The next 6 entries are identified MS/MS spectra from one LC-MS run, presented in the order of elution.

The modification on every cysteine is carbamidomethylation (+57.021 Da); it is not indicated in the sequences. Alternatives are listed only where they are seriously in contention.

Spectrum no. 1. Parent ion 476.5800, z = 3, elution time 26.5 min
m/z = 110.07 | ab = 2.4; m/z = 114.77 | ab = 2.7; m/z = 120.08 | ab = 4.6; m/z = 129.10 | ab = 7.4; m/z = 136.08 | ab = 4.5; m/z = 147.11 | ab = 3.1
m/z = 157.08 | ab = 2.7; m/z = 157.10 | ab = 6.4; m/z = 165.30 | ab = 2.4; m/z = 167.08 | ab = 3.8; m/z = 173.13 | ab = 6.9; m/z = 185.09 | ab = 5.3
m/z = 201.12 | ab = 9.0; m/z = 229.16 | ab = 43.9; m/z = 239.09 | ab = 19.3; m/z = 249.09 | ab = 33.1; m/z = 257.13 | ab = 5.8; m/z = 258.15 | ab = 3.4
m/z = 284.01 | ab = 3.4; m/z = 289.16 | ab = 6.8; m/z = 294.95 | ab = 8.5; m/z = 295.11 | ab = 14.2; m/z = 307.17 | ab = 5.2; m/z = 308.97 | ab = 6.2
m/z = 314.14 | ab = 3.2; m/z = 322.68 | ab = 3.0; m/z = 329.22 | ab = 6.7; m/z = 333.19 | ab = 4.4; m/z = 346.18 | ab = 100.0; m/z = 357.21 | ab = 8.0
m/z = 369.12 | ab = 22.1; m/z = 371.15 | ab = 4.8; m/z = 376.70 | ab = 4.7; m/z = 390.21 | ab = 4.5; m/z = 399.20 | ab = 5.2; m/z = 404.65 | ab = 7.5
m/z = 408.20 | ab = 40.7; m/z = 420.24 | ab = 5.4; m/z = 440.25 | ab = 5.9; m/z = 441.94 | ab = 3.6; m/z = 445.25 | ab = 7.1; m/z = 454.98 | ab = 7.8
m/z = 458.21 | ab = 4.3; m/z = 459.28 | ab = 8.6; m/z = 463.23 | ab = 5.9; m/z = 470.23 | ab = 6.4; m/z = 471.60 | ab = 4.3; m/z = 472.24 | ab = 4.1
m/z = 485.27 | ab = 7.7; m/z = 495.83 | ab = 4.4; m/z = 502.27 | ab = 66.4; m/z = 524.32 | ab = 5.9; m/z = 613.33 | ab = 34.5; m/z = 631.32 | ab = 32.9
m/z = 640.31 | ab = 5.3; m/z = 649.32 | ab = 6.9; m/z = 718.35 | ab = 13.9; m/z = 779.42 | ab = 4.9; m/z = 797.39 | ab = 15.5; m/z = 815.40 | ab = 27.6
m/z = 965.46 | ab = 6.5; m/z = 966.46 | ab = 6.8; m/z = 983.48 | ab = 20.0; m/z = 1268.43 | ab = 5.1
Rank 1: LSGVQQPSEGVGGGR
Confidence: 99%
Lower-ranked matches: nothing close
Modified residues: none | Share of listed intensity explained: 62% | Measured neutral mass: 1426.718 Da
Ions assigned:
y3: 289.16
y4: 346.18
y5: 445.25
y6: 502.27
y7: 631.32
y8: 718.35
y9: 815.40
y9++: 408.20
b2: 201.12
b3: 258.15
b4: 357.21
b5: 485.27
b6: 613.33
b10: 983.48
y9-H2O: 797.39
y9-H2O++: 399.20
y10-H2O++: 463.23
b10-H2O: 965.46
a2: 173.13
a4: 329.22
internal-GV-CO: 129.10
internal-GV: 157.10
internal-PS-H2O: 167.08
internal-PS: 185.09
internal-QQ: 257.13
internal-PSE: 314.14
internal-PSEG: 371.15
b10-H2O isotope: 966.46

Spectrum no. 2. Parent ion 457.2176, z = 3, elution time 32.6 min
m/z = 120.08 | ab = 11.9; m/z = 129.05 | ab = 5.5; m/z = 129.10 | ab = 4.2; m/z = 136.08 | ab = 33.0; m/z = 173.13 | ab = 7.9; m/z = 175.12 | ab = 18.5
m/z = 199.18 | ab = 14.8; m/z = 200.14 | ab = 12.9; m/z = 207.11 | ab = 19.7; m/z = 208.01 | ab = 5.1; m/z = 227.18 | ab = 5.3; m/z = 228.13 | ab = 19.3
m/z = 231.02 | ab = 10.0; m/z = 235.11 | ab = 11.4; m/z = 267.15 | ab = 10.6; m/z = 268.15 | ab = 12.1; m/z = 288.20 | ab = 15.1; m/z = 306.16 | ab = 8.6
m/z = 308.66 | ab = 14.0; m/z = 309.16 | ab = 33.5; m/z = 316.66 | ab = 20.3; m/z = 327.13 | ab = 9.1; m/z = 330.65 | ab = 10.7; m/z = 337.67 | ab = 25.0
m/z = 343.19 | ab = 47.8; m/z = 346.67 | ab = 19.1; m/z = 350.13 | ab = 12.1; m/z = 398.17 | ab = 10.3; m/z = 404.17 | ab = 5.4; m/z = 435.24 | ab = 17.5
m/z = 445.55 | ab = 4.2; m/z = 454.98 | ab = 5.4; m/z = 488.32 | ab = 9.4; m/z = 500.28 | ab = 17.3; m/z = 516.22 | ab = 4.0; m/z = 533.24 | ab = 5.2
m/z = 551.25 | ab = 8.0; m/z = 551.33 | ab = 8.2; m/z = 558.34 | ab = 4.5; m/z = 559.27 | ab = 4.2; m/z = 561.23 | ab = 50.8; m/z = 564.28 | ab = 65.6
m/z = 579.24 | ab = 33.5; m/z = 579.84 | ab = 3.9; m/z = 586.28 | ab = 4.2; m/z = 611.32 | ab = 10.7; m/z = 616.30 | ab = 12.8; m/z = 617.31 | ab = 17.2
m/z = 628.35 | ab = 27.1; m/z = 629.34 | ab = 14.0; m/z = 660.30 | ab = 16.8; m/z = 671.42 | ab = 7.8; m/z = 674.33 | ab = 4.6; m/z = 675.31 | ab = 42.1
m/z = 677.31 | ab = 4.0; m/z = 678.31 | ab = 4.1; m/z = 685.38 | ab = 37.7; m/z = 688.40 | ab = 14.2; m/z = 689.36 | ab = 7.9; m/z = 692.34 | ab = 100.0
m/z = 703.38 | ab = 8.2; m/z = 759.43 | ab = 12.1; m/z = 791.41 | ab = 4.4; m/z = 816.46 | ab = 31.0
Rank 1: YADAGTVQEM[+15.9949]LR
Confidence: 99%
Lower-ranked matches: nothing close
Modified residues: oxidation on M10 | Share of listed intensity explained: 55% | Measured neutral mass: 1368.631 Da
Ions assigned:
y1: 175.12
y2: 288.20
y3: 435.24
y4: 564.28
y5: 692.34
y5++: 346.67
y6: 791.41
b2: 235.11
b3: 350.13
b6: 579.24
b7: 678.31
y4-CH4SO: 500.28
y5-CH4SO: 628.35
y5-H2O: 674.33
y5-NH3: 675.31
y5-H2O++: 337.67
y10-H2O++: 559.27
b6-H2O: 561.23
b7-H2O: 660.30
a2: 207.11
a6: 551.25
internal-VQ-CO: 200.14
internal-VQ: 228.13
imm. Y: 136.08

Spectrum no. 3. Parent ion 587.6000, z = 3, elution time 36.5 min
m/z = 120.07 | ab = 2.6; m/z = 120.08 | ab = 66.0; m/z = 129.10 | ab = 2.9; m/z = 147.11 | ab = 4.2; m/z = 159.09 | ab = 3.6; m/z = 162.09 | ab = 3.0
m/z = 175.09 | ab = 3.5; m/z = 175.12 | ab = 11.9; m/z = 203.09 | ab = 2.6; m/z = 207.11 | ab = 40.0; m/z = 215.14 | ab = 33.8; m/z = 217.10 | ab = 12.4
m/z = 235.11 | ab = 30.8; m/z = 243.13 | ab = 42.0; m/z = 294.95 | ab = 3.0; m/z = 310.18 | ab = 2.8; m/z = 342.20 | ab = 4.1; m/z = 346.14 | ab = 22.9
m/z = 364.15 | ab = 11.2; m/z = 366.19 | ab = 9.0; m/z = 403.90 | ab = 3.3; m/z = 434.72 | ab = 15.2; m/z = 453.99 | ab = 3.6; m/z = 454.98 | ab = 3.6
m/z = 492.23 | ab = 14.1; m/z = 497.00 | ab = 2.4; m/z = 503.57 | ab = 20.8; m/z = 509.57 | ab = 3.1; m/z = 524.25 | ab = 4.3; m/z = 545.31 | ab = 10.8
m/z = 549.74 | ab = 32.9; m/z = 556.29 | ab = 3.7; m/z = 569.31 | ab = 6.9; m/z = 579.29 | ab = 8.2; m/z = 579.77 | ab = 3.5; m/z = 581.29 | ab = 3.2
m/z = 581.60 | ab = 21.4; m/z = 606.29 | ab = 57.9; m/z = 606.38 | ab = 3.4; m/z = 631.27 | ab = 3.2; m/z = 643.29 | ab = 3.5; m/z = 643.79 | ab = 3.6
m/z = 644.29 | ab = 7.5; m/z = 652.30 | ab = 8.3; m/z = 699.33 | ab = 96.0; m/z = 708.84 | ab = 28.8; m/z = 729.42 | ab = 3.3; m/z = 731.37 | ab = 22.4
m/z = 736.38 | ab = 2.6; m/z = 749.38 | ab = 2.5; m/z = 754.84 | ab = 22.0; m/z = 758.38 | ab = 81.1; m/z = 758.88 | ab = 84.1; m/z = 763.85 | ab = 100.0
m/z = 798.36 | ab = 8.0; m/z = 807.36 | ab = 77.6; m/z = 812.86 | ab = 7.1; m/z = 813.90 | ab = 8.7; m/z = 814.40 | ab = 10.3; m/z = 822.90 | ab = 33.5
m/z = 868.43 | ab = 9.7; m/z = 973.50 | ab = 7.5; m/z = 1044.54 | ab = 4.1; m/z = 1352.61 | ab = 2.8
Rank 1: FSQ[+0.9840]WLDDHPSEKDR
Confidence: 99%
Lower-ranked matches: nothing close
Modified residues: deamidation on Q3 | Share of listed intensity explained: 59% | Measured neutral mass: 1759.778 Da
Ions assigned:
y1: 175.12
y6: 731.37
y6++: 366.19
y7: 868.43
y7++: 434.72
y8++: 492.23
y9++: 549.74
y10++: 606.29
y11++: 699.33
y12++: 763.85
y12+++: 509.57
y13++: 807.36
b2: 235.11
b3: 364.15
y12-H2O++: 754.84
y13-H2O++: 798.36
b2-H2O: 217.10
b3-H2O: 346.14
a2: 207.11
p-H2O+++: 581.60
imm. F: 120.08
imm. W: 159.09

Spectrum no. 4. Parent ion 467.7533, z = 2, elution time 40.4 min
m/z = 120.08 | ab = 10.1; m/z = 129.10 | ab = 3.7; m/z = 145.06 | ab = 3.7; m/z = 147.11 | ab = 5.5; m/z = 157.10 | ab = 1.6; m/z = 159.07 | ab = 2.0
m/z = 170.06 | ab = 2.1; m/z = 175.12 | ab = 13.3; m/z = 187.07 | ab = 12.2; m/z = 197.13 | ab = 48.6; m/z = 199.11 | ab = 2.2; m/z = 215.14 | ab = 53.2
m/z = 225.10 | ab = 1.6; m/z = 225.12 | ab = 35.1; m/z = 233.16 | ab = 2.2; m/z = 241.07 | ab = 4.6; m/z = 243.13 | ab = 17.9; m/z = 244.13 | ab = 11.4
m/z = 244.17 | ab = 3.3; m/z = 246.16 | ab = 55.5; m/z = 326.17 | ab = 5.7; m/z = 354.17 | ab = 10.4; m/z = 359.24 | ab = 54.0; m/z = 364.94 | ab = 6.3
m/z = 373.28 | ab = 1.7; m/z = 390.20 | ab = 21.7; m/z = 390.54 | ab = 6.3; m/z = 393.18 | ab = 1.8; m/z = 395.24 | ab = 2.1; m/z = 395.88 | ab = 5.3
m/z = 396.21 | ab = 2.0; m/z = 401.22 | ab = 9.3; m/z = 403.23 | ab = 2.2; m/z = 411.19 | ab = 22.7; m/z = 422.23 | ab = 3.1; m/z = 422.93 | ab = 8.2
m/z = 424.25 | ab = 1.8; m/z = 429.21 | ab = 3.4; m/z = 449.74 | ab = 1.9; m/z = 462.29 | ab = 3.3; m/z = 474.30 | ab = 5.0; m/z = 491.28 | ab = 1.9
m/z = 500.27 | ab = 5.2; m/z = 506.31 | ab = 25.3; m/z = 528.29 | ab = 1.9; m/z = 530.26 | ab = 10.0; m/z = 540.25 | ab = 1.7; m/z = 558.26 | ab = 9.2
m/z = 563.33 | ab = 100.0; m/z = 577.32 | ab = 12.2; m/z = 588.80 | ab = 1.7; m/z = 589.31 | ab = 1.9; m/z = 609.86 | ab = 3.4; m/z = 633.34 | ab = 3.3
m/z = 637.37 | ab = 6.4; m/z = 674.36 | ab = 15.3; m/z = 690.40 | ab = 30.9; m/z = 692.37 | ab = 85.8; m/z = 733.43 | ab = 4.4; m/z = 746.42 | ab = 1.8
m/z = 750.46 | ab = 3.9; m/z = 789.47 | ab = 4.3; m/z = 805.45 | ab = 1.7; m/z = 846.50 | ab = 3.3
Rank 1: ELQ[+0.9840]GFIAR
Confidence: 99%
Lower-ranked matches: nothing close
Modified residues: deamidation on Q3 | Share of listed intensity explained: 63% | Measured neutral mass: 933.492 Da
Ions assigned:
y1: 175.12
y2: 246.16
y3: 359.24
y4: 506.31
y5: 563.33
y6: 692.37
y7++: 403.23
b2: 243.13
b2-H2O: 225.12
b3-H2O: 354.17
b4-H2O: 411.19
b5-H2O: 558.26
a2: 215.14
internal-Q[+0.9840]G: 187.07
imm. F: 120.08

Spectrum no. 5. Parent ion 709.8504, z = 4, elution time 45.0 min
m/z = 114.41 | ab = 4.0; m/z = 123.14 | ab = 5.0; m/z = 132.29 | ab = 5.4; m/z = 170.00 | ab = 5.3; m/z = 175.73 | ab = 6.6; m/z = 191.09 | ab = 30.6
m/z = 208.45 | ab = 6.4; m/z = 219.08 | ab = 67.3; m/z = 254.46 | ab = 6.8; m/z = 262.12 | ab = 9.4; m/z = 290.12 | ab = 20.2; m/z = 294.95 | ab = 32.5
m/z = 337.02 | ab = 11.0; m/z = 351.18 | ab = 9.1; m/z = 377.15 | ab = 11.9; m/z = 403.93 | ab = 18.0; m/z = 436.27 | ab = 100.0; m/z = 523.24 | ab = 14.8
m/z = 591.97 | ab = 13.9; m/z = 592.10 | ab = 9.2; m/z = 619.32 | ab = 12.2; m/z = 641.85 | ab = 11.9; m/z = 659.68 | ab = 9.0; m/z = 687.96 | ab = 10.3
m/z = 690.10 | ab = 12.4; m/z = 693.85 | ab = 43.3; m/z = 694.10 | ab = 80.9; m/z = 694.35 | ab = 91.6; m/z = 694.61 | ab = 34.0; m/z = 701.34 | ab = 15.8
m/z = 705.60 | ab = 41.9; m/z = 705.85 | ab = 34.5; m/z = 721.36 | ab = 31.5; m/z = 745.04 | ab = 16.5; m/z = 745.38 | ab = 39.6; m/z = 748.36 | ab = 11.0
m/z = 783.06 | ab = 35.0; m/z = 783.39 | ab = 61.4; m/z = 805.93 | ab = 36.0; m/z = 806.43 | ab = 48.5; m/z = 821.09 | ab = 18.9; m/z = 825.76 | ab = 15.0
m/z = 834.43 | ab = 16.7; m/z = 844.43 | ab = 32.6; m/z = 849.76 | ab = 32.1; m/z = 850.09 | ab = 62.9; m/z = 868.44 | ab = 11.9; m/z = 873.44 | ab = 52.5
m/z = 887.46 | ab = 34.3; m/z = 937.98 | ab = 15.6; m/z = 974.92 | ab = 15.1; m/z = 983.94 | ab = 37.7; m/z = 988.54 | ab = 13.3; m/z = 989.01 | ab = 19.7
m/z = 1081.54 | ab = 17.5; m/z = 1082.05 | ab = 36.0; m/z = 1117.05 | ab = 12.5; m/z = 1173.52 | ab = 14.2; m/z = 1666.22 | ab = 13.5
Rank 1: M[+15.9949]AASLNAGETTYSLEHASDLRVEVQK
Confidence: 90%
Lower-ranked matches: nothing close
Modified residues: oxidation on M1 | Share of listed intensity explained: 73% | Measured neutral mass: 2835.372 Da
Ions assigned:
y7++: 436.27
y14++: 805.93
y15++: 887.46
y15+++: 591.97
y16++: 937.98
y19++: 1081.54
y19+++: 721.36
y20++: 1117.05
y20+++: 745.04
y21+++: 783.06
y23+++: 849.76
y24+++: 873.44
b2: 219.08
b3: 290.12
b4: 377.15
b19-NH3++: 974.92
a2: 191.09
a3: 262.12
p-CH4SO++++: 693.85
p-NH3++++: 705.60
p-CH4SO++++ isotope: 694.10
p-CH4SO++++ 2nd isotope: 694.35
p-CH4SO++++ 3rd isotope: 694.61
p-NH3++++ isotope: 705.85
y20+++ isotope: 745.38
y21+++ isotope: 783.39
y14++ isotope: 806.43
y23+++ isotope: 850.09
y19++ isotope: 1082.05

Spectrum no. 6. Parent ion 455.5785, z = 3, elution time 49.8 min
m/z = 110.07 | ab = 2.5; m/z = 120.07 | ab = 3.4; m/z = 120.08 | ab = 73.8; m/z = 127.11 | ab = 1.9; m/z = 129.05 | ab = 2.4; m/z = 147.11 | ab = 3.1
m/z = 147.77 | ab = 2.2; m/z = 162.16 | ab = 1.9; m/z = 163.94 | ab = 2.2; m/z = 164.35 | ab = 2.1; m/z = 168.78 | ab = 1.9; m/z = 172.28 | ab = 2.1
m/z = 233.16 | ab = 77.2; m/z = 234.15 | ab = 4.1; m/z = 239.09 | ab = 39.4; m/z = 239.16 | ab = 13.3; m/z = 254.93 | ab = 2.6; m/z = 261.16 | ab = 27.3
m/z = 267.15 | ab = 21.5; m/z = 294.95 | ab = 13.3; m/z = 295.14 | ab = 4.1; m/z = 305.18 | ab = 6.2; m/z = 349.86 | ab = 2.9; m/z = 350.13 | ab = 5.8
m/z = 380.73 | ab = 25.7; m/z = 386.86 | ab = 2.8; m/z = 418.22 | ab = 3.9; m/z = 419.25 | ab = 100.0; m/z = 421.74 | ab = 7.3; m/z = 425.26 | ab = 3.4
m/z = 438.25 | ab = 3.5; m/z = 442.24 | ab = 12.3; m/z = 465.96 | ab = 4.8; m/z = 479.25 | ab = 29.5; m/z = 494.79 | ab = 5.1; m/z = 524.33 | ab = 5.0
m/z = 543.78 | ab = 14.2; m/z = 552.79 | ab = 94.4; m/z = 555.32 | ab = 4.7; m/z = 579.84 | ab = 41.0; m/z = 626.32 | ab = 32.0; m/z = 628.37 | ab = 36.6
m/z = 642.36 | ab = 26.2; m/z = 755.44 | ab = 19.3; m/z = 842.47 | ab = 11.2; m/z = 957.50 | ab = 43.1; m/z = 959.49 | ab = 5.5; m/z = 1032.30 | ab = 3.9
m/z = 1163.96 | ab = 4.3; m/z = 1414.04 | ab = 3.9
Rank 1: IFFN[+0.9840]SLSLHASK
Confidence: 99%
Lower-ranked matches: nothing close
Modified residues: deamidation on N4 | Share of listed intensity explained: 60% | Measured neutral mass: 1363.714 Da
Ions assigned:
y1: 147.11
y2: 234.15
y3: 305.18
y4: 442.24
y5: 555.32
y6: 642.36
y7: 755.44
y8: 842.47
y8++: 421.74
y9: 957.50
y9++: 479.25
y10++: 552.79
y11++: 626.32
b2: 261.16
y10-H2O++: 543.78
a2: 233.16
internal-FF-CO: 267.15
internal-FF: 295.14
internal-FN[+0.9840]S: 350.13
imm. H: 110.07
imm. F: 120.08

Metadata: This one is from Homo sapiens. Protease used: trypsin. Fragmentation was carried out by HCD.